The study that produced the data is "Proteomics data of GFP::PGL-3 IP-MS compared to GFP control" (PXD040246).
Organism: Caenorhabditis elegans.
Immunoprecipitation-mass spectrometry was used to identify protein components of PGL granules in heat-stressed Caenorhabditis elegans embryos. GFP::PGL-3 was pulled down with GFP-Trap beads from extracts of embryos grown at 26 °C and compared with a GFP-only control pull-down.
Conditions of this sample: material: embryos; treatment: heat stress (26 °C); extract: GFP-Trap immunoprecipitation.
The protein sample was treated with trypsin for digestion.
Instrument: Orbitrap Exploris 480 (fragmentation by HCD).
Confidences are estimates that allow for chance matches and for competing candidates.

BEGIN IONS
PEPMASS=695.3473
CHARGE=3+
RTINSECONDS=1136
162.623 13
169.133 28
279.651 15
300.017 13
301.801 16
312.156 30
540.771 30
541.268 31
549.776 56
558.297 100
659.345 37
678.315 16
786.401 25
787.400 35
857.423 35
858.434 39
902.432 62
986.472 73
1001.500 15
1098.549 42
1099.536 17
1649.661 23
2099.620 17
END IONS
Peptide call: KEQTVEAAEPVDQTPTGQR
How sure: fairly high, 90%
Could also be: n/a
Formula: C86H142N26O34; Intensity explained: 81%; Backbone bonds with an ion: 8 of 18; From protein: Valine--tRNA ligase (glp-4, Q9U1Q4); Position in protein: 54-72; Protein's organism: Caenorhabditis elegans; Neutral mass: 2083.020 Da
Interpreted peaks:
279.65,y5++
312.16,int PVD
540.77,y10-H2O++
541.27,y5-NH3+
549.78,y10++
558.30,y5+
659.35,y6+
786.40,b7+
787.40,y7+
857.42,b8+
858.43,b8+ M+1
902.43,y8+
986.47,b9+
1001.50,y9+
1098.55,y10+